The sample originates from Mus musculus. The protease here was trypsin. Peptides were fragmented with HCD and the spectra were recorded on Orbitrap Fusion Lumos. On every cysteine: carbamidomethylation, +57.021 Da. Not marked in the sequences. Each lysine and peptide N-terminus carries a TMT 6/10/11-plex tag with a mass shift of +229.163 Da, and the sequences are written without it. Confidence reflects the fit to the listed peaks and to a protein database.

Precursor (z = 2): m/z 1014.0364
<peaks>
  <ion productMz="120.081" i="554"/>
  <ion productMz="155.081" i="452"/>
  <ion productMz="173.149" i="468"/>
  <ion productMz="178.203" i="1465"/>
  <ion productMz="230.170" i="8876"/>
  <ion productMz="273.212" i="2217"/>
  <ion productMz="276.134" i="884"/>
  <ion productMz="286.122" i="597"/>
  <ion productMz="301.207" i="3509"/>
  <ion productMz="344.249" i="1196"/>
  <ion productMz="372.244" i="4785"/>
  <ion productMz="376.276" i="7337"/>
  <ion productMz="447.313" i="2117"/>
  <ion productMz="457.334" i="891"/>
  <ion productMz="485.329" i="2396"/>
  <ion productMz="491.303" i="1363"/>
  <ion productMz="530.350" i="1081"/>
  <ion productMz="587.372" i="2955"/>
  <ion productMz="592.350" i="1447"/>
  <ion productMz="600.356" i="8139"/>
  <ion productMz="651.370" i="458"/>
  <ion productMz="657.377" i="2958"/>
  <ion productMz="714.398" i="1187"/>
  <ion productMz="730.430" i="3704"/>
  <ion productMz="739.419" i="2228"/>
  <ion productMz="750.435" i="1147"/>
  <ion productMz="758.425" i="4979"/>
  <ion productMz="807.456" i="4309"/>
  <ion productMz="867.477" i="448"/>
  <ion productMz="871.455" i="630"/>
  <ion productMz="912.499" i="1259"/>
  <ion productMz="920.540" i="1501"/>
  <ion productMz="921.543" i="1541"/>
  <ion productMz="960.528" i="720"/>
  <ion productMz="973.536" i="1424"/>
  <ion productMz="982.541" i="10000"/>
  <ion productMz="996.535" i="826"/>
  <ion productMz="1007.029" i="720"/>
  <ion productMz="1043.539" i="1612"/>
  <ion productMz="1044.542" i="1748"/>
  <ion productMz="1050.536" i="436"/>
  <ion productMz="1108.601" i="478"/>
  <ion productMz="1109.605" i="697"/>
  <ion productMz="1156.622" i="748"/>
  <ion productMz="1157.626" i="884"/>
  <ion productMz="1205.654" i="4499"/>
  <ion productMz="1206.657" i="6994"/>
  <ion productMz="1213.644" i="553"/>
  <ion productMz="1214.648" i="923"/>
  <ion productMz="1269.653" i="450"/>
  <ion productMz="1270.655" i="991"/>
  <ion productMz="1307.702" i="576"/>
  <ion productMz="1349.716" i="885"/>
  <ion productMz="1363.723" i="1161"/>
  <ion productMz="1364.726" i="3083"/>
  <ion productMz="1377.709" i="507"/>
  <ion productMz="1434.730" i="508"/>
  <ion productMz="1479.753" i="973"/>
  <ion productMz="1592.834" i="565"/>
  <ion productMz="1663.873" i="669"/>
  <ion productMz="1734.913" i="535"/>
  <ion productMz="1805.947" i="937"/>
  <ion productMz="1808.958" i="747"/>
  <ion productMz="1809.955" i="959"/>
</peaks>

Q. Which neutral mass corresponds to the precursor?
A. Computed: 2026.058 Da. Method: (m/z − 1.00728) × 2.

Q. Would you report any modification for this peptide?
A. Yes, it bears oxidation on M14.

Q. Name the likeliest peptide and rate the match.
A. AALDGTPGMIGYGM(ox)AK (confidence 0.99)

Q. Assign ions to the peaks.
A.
intact tag 230.170
a1+ 273.212
PGM internal 286.122
b1+ 301.207
a2+ 344.249
b2+ 372.244
y1+ 376.276
y2+ 447.313
a3+ 457.334
b3+ 485.329
y3-CH4SO+ 530.350
y4-CH4SO+ 587.372
b4+ 600.356
y4+ 651.370
b5+ 657.377
a6+ 730.430
y5-CH4SO+ 750.435
b6+ 758.425
y6-CH4SO+ 807.456
y6+ 871.455
b8+ 912.499
y7-CH4SO+ 920.540
y7-CH4SO+ 13C 921.543
b9+ 1043.539
b9+ 13C 1044.542
y9-CH4SO+ 1108.601
b10+ 1156.622
b10+ 13C 1157.626
y10-CH4SO+ 1205.654
b11+ 1213.644
y10+ 1269.653
y12-CH4SO+ 1363.723